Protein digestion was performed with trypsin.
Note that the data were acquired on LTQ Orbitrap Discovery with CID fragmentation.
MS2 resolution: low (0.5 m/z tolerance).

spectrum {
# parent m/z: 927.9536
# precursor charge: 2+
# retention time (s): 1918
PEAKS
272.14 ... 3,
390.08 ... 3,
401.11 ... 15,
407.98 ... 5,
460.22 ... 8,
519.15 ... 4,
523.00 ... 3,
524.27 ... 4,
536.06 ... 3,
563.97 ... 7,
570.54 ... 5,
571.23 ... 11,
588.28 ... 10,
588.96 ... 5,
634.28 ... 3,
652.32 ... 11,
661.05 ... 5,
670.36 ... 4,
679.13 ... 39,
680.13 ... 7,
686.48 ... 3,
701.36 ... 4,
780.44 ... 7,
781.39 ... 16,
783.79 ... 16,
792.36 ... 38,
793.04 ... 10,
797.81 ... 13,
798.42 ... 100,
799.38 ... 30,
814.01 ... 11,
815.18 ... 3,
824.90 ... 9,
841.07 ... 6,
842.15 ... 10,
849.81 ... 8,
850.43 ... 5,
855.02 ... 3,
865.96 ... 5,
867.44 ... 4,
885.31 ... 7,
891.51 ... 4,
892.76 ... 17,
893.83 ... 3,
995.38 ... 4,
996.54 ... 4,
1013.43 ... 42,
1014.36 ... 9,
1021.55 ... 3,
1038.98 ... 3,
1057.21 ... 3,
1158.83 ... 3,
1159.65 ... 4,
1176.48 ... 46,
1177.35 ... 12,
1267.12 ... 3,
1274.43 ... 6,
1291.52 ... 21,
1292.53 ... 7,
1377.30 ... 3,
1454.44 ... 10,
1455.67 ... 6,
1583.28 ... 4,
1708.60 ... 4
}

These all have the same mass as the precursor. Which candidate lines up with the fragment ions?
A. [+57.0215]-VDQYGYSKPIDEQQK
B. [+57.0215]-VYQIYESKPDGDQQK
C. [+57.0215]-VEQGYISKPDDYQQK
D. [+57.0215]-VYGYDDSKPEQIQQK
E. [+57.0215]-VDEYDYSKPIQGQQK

The answer is E.

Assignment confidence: probable
Identified fragments: 460.22 y4; 588.28 y5; 701.36 y6; 798.42 y7; 1013.43 y9; 1176.48 y10; 588.96 y10^2; 1291.52 y11; 1454.44 y12; 792.36 y13^2; 849.81 y14^2; 272.14 b2; 401.11 b3; 563.97 b4; 679.13 b5; 842.15 b6; 1057.21 b8; 1708.60 b14; 571.23 y5-17; 781.39 y7-17; 995.38 y9-18; 996.54 y9-17; 1274.43 y11-17; 661.05 b5-18; 536.06 a4; 814.01 a6; 680.13 b5 13C; 799.38 y7 13C; 1014.36 y9 13C; 1177.35 y10 13C; 1292.53 y11 13C